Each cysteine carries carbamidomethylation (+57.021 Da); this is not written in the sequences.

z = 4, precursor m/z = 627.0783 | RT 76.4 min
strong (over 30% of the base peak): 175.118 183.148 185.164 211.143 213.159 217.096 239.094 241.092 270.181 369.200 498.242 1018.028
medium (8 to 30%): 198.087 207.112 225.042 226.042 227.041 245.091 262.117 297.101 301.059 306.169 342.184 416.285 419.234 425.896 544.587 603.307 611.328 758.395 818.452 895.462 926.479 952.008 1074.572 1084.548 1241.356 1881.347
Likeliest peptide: FNPIMLAMRPHIGTPAFIEGHR (confidence 0.99)
Mods: none; Chemical formula: C114H177N33O27S2; Calculated monoisotopic mass: 2504.2933 Da; Share of listed intensity explained: 34%; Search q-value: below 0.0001; Taxon: Nitrospira moscoviensis; Order not shown by the fragments: F1-N2, P3-M5, A7-R9, P10-I12, G13-T14, P15-A16, G20-H21
Annotation: y_1 at 175.118, b_2-NH3 at 245.091, b_2 at 262.117, y_5++ at 306.169, internal-PIM at 342.184, y_3 at 369.200, y_4 at 498.242, b_5 at 603.307, y_5 at 611.328, y_6 at 758.395, y_16++ at 895.462, y_8 at 926.479, y_17++ at 952.008, b_9 at 1074.572, y_10 at 1084.548

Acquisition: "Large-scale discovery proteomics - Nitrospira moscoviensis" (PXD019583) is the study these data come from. Derived from Nitrospira moscoviensis. The sample was digested using trypsin. The instrument in this experiment was Q Exactive.